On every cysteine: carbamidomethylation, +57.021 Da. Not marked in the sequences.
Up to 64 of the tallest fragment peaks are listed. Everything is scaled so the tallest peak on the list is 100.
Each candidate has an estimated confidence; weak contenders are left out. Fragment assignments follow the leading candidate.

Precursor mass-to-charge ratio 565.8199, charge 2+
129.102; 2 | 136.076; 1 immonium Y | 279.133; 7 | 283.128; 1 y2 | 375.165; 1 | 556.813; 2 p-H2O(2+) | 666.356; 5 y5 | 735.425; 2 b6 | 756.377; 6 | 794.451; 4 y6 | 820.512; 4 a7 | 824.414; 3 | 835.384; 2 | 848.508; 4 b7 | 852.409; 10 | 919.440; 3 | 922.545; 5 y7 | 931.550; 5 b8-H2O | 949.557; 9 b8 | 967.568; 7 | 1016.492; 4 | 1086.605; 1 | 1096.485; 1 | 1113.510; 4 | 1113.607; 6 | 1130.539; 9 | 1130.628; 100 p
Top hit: (pyro)-QPKKNRITY
Match confidence: 0.99
Molecular formula: C51H83N15O14
Monoisotopic mass: 1129.6244 Da
Backbone bonds with an ion: 6 of 8
From protein: Rab proteins geranylgeranyltransferase component A 1 (CHM, P24386)
Location: 209-217
Observed mass: 1129.625 Da
Order taken from the database: Q1-P2, N5-R6
Further peaks fit a co-eluting peptide: NPYPRSHPY (2+, m/z 565.77): y2 279.13, b3 375.17, y6 756.38, b7 852.41, y7 919.44, y8 1016.49

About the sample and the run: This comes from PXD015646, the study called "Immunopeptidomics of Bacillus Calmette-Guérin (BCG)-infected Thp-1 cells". The sample: organism: Homo sapiens infected with Mycobacterium bovis BCG; strain: THP-1; material: macrophage-like cells (PMA-differentiated); treatment: infection with BCG-GFP; extract: HLA class I-bound peptides (W6/32 immunoprecipitation); fraction: pooled odd HPLC fractions. Data were acquired on peptides that had not been treated with a protease. Recorded on Orbitrap Fusion Lumos.